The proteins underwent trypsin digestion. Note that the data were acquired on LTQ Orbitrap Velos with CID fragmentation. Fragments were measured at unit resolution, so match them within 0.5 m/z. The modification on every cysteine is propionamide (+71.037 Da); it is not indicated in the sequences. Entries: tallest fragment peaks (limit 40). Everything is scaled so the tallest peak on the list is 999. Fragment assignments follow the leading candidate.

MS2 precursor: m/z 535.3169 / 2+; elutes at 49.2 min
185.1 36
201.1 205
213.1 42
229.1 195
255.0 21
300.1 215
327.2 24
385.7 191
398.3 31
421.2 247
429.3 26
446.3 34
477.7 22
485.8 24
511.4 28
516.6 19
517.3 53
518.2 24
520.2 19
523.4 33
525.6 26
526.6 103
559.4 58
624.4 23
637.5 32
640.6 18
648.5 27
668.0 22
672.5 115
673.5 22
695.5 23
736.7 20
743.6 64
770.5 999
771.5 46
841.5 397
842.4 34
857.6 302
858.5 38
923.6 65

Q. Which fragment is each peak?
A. 446.3 y4, 559.4 y5 +L, 770.5 y7 +PN, 385.7 y7++, 841.5 y8 +A, 421.2 y8++, 229.1 b2 +DL, 300.1 b3 +A, 511.4 b5 +PN, 624.4 b6 +L, 923.6 b9 +SLV, 429.3 y4-NH3, 201.1 a2, 526.6 p-H2O++, 771.5 y7 M+1, 842.4 y8 M+1

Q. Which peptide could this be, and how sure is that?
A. DLAPNLSLVK
How sure: 99%
Close rivals: none found